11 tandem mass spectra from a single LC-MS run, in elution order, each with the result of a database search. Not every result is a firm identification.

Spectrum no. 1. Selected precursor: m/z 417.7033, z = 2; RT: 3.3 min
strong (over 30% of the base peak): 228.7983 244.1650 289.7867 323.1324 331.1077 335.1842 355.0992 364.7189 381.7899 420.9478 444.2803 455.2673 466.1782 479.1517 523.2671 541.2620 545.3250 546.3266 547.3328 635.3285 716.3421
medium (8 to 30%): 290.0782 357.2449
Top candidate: EC(cam)TSLPK [0.85]
PTMs: carbamidomethylation on C2; Calculated mass: 833.3953 Da; Mass error: -3.9 ppm; Explained intensity: 17%; Precursor neutral mass: 833.392 Da
Peak annotations:
244.1650,y2
357.2449,y3
444.2803,y4
545.3250,y5
290.0782,b2

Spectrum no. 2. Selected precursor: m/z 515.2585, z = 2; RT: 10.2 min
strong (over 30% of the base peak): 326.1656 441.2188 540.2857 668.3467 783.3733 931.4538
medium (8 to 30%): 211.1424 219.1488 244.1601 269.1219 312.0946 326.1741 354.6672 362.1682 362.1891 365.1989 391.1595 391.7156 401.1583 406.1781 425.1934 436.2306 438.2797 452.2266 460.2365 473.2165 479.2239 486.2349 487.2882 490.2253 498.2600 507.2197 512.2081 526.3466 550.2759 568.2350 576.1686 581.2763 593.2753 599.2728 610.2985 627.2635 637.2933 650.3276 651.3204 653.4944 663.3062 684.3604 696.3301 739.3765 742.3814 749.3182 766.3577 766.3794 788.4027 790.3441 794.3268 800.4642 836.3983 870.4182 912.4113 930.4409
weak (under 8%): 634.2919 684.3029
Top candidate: VFDQVHER [0.90]
PTMs: none; Calculated mass: 1028.5039 Da; Mass error: -1.5 ppm; Explained intensity: 37%; Precursor neutral mass: 1028.502 Da
Peak annotations:
441.2188,y3
540.2857,y4
668.3467,y5
783.3733,y6
930.4409,y7
362.1682,b3
490.2253,b4
650.3276,y5-H2O
651.3204,y5-NH3
326.1656,y5-NH3²⁺
766.3577,y6-NH3
219.1488,a2
391.1595,internal-FDQ

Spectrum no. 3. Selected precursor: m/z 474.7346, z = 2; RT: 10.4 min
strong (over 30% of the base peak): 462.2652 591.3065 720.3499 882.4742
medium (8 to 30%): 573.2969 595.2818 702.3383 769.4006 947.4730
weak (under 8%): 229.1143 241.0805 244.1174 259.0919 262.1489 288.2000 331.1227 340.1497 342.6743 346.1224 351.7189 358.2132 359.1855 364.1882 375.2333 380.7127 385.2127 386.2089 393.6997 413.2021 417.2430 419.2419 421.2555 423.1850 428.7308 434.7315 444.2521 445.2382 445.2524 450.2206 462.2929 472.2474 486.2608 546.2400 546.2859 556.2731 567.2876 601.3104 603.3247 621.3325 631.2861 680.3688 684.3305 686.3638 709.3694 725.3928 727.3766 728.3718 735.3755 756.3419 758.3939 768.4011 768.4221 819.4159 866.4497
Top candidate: EVEESISR [0.98]
PTMs: none; Calculated mass: 947.4560 Da; Mass error: -1.4 ppm; Explained intensity: 61%; Precursor neutral mass: 947.455 Da
Peak annotations:
262.1489,y2
375.2333,y3
462.2652,y4
591.3065,y5
720.3499,y6
819.4159,y7
229.1143,b2
444.2521,y4-H2O
445.2382,y4-NH3
573.2969,y5-H2O
702.3383,y6-H2O
340.1497,b3-H2O
756.3419,b7-H2O
241.0805,internal-EE-H2O
259.0919,internal-EE
346.1224,internal-EES

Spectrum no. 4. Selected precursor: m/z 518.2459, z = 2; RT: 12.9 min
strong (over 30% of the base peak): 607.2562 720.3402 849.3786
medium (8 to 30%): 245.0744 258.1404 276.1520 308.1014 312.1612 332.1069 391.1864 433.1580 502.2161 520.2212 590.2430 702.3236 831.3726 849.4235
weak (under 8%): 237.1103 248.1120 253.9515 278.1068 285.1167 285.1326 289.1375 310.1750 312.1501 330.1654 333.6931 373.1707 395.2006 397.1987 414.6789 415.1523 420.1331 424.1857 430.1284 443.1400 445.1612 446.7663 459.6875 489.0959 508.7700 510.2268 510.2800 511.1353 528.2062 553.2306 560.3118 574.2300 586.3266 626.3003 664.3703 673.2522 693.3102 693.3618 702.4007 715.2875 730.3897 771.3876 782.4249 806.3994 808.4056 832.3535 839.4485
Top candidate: SVEISEDEK [0.98]
PTMs: none; Calculated mass: 1034.4768 Da; Mass error: +0.4 ppm; Explained intensity: 58%; Precursor neutral mass: 1034.477 Da
Peak annotations:
276.1520,y2
391.1864,y3
520.2212,y4
607.2562,y5
720.3402,y6
849.3786,y7
258.1404,y2-H2O
373.1707,y3-H2O
502.2161,y4-H2O
702.3236,y6-H2O
831.3726,y7-H2O
832.3535,y7-NH3
245.0744,internal-ED
330.1654,internal-EIS
332.1069,internal-SED

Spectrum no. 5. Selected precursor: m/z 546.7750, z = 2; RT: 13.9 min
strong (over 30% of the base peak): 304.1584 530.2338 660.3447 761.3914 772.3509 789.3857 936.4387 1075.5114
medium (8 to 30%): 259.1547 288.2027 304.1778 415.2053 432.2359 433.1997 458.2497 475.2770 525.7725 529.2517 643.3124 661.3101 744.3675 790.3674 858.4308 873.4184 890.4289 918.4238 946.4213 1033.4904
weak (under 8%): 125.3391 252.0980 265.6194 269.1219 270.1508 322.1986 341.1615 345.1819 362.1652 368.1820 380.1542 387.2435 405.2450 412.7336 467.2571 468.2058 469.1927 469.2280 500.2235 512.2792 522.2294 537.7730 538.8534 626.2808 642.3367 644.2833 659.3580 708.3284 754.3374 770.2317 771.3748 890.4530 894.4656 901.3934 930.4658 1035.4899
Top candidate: RFQDLEER [0.80]
Precursor neutral mass: 1091.535 Da
Peak annotations:
304.1584,y2
433.1997,y3
661.3101,y5
936.4387,y7
304.1778,b2
432.2359,b3
660.3447,b5
789.3857,b6
918.4238,b7
644.2833,y5-NH3
415.2053,b3-NH3
529.2517,b4-H2O
530.2338,b4-NH3
265.6194,b4-NH3²⁺
642.3367,b5-H2O
643.3124,b5-NH3
771.3748,b6-H2O
772.3509,b6-NH3
901.3934,b7-NH3
761.3914,a6
890.4289,a7
537.7730,precursor-H2O²⁺

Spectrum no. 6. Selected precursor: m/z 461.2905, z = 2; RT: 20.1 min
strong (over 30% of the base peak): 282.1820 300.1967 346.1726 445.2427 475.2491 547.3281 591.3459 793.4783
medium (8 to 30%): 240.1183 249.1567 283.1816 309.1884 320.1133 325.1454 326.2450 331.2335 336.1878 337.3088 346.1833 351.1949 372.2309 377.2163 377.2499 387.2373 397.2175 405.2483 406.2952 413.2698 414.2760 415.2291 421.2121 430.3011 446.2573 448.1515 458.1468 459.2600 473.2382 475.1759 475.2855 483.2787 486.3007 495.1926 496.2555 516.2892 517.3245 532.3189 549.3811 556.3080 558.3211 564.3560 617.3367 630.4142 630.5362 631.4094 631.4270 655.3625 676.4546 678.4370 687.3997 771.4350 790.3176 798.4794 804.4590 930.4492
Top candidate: KYISVLAK [0.80]
Precursor neutral mass: 920.566 Da
Peak annotations:
331.2335,y3
430.3011,y4
517.3245,y5
630.4142,y6
793.4783,y7
405.2483,b3
591.3459,b5
413.2698,y4-NH3
387.2373,b3-H2O
475.2491,b4-NH3
687.3997,b6-NH3
377.2499,a3

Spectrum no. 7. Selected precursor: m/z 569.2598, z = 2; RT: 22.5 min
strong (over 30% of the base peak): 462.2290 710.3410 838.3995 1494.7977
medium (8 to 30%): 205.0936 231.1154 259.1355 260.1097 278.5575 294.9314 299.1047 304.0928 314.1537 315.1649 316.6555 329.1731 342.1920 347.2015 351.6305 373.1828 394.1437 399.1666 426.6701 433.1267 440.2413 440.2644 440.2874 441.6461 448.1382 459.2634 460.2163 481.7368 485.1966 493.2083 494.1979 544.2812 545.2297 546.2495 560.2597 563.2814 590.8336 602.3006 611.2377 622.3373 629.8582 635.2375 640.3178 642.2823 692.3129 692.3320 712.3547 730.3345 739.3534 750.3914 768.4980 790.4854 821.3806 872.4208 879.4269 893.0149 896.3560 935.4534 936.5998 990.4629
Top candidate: DSPQFTDATR [0.99]
PTMs: none; Calculated mass: 1136.5098 Da; Mass error: -4.2 ppm; Explained intensity: 35%; Precursor neutral mass: 1136.505 Da
Peak annotations:
347.2015,y3
462.2290,y4
563.2814,y5
710.3410,y6
838.3995,y7
935.4534,y8
259.1355,y2-NH3
546.2495,y5-NH3
692.3320,y6-H2O
821.3806,y7-NH3
560.2597,precursor-H2O²⁺
373.1828,internal-PQF
460.2163,internal-SPQF

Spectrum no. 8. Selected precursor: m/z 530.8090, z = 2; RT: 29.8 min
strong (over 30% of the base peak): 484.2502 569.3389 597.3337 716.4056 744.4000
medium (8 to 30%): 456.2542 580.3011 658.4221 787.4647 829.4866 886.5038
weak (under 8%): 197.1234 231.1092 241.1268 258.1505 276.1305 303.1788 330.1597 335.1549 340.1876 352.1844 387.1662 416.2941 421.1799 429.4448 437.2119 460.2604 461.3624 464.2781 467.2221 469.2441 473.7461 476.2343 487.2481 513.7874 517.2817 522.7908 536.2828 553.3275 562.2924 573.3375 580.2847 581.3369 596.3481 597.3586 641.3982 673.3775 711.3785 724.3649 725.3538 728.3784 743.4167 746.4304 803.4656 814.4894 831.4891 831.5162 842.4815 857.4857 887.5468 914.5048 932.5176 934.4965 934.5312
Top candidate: TRPELFIGK [0.80]
Precursor neutral mass: 1059.603 Da
Peak annotations:
464.2781,y4
803.4656,y7
484.2502,b4
597.3337,b5
744.4000,b6
857.4857,b7
914.5048,b8
241.1268,b2-NH3
467.2221,b4-NH3
580.3011,b5-NH3
456.2542,a4
569.3389,a5
716.4056,a6
829.4866,a7
340.1876,internal-PEL

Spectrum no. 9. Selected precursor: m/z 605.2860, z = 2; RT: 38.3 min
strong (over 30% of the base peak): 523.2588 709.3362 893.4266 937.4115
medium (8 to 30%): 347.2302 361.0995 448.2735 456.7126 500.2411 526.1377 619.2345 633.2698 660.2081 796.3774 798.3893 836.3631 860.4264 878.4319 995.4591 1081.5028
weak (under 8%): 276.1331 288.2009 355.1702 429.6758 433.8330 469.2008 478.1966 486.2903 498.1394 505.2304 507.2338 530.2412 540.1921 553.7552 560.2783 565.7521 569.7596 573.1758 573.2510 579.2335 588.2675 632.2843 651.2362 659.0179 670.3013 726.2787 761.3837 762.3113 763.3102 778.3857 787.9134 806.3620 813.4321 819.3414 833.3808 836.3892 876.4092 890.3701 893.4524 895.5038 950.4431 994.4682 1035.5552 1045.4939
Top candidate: QSTPSWFNSR [0.95]
PTMs: none; Calculated mass: 1208.5574 Da; Mass error: +0.0 ppm; Explained intensity: 32%; Precursor neutral mass: 1208.557 Da
Peak annotations:
523.2588,y4
709.3362,y5
355.1702,y5²⁺
796.3774,y6
893.4266,y7
994.4682,y8
1081.5028,y9
876.4092,y7-NH3

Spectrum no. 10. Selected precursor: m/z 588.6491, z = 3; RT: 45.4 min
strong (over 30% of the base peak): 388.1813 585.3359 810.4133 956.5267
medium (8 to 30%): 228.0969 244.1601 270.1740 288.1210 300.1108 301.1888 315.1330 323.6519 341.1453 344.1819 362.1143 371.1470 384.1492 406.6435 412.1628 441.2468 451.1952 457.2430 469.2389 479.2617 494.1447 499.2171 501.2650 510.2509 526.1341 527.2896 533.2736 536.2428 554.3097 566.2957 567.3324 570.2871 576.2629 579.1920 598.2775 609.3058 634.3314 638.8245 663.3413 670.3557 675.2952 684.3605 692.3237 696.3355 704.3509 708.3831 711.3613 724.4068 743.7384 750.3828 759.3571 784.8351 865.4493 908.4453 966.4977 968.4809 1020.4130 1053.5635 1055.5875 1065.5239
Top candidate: none found
Precursor neutral mass: 1762.925 Da

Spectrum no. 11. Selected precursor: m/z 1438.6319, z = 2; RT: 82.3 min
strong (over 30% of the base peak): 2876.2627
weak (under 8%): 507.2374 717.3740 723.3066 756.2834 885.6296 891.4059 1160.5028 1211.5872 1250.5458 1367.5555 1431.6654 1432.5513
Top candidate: YC(cam)SALQYSNAFSSDASPYFPLTGDSK [0.60]
Precursor neutral mass: 2875.249 Da
Peak annotations:
507.2374,y5
717.3740,y7
1211.5872,y11
723.3066,b6
2876.2627,precursor

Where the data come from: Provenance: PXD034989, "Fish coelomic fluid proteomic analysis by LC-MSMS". The protein sample was treated with trypsin for digestion. Tandem mass spectra were obtained on timsTOF Pro.